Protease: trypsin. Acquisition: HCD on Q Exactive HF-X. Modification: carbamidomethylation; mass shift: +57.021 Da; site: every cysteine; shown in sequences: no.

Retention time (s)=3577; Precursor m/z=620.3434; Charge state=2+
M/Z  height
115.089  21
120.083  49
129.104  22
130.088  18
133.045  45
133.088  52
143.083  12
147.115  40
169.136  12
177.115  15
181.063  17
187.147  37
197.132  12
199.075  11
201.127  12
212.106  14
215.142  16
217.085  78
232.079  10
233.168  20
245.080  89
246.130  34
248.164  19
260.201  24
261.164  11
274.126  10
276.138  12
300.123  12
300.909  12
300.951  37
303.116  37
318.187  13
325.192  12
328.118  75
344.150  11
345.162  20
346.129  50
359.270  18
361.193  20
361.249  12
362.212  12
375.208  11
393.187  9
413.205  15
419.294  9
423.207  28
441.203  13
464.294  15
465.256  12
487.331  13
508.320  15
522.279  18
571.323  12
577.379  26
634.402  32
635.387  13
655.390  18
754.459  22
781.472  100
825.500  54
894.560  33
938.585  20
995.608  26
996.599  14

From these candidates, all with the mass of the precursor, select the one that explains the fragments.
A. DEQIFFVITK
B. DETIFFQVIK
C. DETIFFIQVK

Candidate B. Totals of matched b and y ions: 6 for A, 10 for B and 8 for C.

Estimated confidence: 0.99
Labelled peaks:
imm F 120.08
y1-H2O 129.10
y1-NH3 130.09
y1 147.12
TI-CO internal 187.15
TI-H2O internal 197.13
TI internal 215.14
a2 217.09
IF-CO internal 233.17
b2 245.08
y2 260.20
IF internal 261.16
FQ internal 276.14
b3-H2O 328.12
b3 346.13
y3 359.27
TIF internal 362.21
FQV internal 375.21
FFQ internal 423.21
b4-H2O 441.20
y4 487.33
FFQV internal 522.28
y5 634.40
y6 781.47
y7 894.56
y8 995.61